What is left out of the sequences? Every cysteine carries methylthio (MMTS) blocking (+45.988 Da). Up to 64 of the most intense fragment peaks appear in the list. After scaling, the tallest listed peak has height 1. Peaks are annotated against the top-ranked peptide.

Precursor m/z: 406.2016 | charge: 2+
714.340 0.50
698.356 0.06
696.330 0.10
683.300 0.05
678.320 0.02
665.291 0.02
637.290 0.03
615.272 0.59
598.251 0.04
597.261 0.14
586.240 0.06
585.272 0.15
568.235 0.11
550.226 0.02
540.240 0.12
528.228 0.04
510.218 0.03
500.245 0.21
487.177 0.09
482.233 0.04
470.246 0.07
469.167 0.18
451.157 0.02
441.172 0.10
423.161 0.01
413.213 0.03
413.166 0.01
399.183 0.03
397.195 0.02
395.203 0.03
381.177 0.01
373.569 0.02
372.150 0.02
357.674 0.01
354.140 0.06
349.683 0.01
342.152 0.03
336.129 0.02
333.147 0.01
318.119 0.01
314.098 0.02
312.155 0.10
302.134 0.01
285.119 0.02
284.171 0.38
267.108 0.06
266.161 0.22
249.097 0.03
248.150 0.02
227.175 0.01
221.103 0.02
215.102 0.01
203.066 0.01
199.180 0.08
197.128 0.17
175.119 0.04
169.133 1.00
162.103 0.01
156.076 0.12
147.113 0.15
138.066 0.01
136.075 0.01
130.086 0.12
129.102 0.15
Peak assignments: 147.113 is y1 | 284.171 is y2 | 413.213 is y3 | 500.245 is y4 | 615.272 is y5 | 714.340 is y6 | 357.674 is y6 2+ | 197.128 is b2 | 312.155 is b3 | 399.183 is b4 | 528.228 is b5 | 665.291 is b6 | 333.147 is b6 2+ | 129.102 is y1-H2O | 130.086 is y1-NH3 | 266.161 is y2-H2O | 395.203 is y3-H2O | 482.233 is y4-H2O | 597.261 is y5-H2O | 598.251 is y5-NH3 | 696.330 is y6-H2O | 381.177 is b4-H2O | 510.218 is b5-H2O | 169.133 is a2 | 637.290 is a6 | 397.195 is parent-H2O 2+ | 203.066 is internal DS | 215.102 is internal VD | 249.097 is internal EH-H2O | 267.108 is internal EH | 302.134 is internal VDS | 336.129 is internal SEH-H2O | 354.140 is internal SEH | 469.167 is internal DSEH
Putative IDs:
1) PVDSEHK: 99%
Formula: C34H54N10O13; Monoisotopic mass: 810.3872 Da; Precursor mass error: +1.8 ppm; Intensity explained: 77%; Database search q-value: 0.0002; Specificity: one end was not made by the enzyme; Order not shown by the fragments: none

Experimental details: The sample analysed here came from Marchantia polymorpha. Proteins were subjected to digestion with trypsin. Instrument: Orbitrap Exploris 480, HCD.